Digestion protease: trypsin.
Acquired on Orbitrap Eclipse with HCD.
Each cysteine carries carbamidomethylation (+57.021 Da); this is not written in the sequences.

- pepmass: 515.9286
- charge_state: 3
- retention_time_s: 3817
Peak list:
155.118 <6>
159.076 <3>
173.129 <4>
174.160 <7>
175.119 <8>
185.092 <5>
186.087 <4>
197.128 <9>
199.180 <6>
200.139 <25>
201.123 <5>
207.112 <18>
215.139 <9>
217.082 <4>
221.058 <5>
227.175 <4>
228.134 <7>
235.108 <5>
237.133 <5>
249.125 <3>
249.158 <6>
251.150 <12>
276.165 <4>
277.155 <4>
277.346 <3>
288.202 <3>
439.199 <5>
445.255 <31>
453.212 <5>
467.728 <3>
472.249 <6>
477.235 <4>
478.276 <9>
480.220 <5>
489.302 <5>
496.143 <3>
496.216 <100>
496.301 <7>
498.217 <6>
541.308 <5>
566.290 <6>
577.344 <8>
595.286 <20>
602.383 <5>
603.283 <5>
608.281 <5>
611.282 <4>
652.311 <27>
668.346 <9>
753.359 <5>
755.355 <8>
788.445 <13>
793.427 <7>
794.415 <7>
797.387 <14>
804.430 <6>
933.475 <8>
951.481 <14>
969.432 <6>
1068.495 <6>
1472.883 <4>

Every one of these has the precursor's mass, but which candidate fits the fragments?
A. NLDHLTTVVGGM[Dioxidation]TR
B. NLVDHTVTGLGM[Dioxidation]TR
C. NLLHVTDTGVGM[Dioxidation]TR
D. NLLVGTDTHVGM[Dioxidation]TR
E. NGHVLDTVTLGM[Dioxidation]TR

C = NLLHVTDTGVGM[Dioxidation]TR. How many b and y ions match? 8 for A, 5 for B, 15 for C, 8 for D and 4 for E.

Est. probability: 90%
Matched peaks: 175.12 [y1]; 276.17 [y2]; 439.20 [y3]; 496.22 [y4]; 595.29 [y5]; 652.31 [y6]; 753.36 [y7]; 969.43 [y9]; 1068.50 [y10]; 603.28 [y11(2+)]; 228.13 [b2]; 478.28 [b4]; 577.34 [b5]; 793.43 [b7]; 951.48 [b9]; 933.48 [b9-18]; 467.73 [b9-17(2+)]; 200.14 [a2]; 159.08 [internal TG]; 173.13 [internal VT-28]; 199.18 [internal LL-28]; 201.12 [internal VT]; 217.08 [internal TD]; 221.06 [internal GM[Dioxidation]]; 227.18 [internal LL]; 237.13 [internal HV]; 251.15 [internal LH]; 453.21 [internal HVTD]